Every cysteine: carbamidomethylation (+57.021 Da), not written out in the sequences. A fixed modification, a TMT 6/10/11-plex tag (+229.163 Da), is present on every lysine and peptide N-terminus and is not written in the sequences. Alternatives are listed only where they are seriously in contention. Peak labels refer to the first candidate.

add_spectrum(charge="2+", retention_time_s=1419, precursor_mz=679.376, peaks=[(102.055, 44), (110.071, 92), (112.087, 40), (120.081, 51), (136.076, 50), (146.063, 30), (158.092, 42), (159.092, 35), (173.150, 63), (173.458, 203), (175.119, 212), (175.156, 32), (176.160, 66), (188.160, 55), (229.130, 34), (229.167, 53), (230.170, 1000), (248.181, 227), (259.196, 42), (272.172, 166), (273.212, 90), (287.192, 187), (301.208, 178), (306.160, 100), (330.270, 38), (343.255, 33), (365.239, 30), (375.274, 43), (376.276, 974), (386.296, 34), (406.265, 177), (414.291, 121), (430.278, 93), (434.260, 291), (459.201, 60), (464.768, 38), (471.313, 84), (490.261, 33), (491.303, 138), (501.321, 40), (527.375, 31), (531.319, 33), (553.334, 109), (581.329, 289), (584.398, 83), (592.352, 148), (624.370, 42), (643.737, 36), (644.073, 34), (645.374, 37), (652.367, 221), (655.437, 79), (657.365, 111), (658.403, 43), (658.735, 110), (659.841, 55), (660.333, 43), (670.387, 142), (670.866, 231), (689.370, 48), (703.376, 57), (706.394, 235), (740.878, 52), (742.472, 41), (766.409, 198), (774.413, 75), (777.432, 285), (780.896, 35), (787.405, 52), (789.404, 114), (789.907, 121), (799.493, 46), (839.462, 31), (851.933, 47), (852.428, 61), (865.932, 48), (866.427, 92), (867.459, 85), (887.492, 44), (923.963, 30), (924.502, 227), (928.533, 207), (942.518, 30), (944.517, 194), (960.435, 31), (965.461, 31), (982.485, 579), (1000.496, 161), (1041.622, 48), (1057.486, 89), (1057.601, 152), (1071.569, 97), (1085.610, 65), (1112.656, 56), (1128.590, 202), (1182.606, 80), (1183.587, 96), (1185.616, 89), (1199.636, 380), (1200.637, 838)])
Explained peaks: y1 +K 376.276; y2 +D 491.303; y3 +T 592.352; y4 +N 706.394; y5 +A 777.432; y6 +F 924.502; y7 +F 1071.569; b1 +G 287.192; b2 +F 434.260; b3 +F 581.329; b4 +A 652.367; b5 +N 766.409; b6 +T 867.459; b7 +D 982.485; y4-NH3 689.370; b7-NH3 965.461; a1 259.196; a2 406.265; a3 553.334; a4 624.370; a6 839.462; p-NH3++ 670.866; imm. F 120.081; intact tag 230.170
ID: GFFANTDK [90%]
PTMs: only the fixed ones | Chemical formula: C57[13C]8H98N12[15N]2O17 | Backbone bonds with an ion: 7 of 7

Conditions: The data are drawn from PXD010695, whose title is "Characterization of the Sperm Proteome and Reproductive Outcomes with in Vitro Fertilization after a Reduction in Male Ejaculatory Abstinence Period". Sample source (organism): Homo sapiens. Experimental condition: material: sperm from semen; clinical group: normal. Protease: trypsin. The instrument was Orbitrap Fusion, and the fragmentation method was HCD.